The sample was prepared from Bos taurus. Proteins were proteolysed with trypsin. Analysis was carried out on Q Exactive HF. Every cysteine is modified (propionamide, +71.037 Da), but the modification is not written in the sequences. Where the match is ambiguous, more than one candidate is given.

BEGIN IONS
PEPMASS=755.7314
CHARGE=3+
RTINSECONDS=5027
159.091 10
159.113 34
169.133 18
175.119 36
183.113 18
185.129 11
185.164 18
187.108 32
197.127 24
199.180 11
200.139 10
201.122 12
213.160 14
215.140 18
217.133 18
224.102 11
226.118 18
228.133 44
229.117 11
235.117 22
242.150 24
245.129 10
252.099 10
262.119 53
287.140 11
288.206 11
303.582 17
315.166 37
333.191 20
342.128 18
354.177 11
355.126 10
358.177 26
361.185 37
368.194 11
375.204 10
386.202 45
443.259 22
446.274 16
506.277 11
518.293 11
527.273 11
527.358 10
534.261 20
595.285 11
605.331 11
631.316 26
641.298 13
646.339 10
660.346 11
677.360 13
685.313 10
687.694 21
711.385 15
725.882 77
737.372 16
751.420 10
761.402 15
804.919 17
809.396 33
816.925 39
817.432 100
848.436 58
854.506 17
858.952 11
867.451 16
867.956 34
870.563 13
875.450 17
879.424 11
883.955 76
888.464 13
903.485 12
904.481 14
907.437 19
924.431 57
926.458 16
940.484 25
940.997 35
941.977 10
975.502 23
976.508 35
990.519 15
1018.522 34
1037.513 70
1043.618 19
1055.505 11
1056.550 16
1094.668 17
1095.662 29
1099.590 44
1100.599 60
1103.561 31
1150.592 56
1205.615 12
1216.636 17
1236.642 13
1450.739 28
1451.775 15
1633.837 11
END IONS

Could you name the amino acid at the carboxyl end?
Residue: arginine (R).

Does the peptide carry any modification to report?
No modification to report.

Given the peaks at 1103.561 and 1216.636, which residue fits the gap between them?
Observed difference: 113.075. Matching residue: leucine or isoleucine (L/I). Residue mass: 113.084.

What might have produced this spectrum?
- SVQALASSAPHLQSEISGVLDR	99%

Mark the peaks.
175.119 y1; 646.339 y6; 888.464 y8; 975.502 y9; 1103.561 y10; 1216.636 y11; 677.360 y12^2; 1450.739 y13; 725.882 y13^2; 761.402 y14^2; 804.919 y15^2; 848.436 y16^2; 883.955 y17^2; 940.484 y18^2; 187.108 b2; 315.166 b3; 386.202 b4; 875.450 y17-17^2; 368.194 b4-18; 1037.513 b21-17^2; 159.113 a2
Another precursor seems to contribute: GGFVLLDGETFEVK, 2+, precursor 755.89. Ions: 262.119 b3; 361.185 b4; 809.396 y7; 924.431 y8; 1150.592 y10